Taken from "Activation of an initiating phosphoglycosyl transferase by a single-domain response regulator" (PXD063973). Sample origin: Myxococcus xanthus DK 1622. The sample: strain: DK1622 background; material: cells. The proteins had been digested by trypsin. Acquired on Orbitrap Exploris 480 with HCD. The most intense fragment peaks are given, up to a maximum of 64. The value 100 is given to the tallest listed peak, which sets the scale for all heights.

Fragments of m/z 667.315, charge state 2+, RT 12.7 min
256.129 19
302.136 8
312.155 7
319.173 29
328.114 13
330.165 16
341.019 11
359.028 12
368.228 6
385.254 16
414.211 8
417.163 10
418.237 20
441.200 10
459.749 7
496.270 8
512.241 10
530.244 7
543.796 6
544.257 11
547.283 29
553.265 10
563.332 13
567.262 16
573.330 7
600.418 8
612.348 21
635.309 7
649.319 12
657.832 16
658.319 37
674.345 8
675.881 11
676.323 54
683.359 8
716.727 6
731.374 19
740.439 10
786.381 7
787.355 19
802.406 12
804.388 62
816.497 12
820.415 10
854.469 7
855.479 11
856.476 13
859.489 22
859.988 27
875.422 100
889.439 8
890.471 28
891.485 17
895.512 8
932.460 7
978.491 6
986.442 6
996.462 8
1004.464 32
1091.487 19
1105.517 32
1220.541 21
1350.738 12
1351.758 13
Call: LDTEAQEEVSGR [99%]
PTMs: none
Formula: C53H88N16O24
Protein match: Thioredoxin (MXAN_2256, Q1DA46)
Measured neutral mass: 1332.615 Da
Residues whose order the peaks leave open: S10-R12
Marked peaks: {"y3 +SGR": 319.173, "y4 +V": 418.237, "y5 +E": 547.283, "y6 +E": 676.323, "y7 +Q": 804.388, "y8 +A": 875.422, "y9 +E": 1004.464, "y10 +T": 1105.517, "y10++": 553.265, "y11 +D": 1220.541, "b3 +LDT": 330.165, "b5 +EA": 530.244, "b7 +QE": 787.355, "y7-H2O": 786.381, "y9-H2O": 986.442, "y10-H2O++": 544.257, "b3-H2O": 312.155, "b4-H2O": 441.200, "b5-H2O": 512.241, "parent-H2O++": 658.319, "int(TEA)": 302.136, "int(DTEA)": 417.163}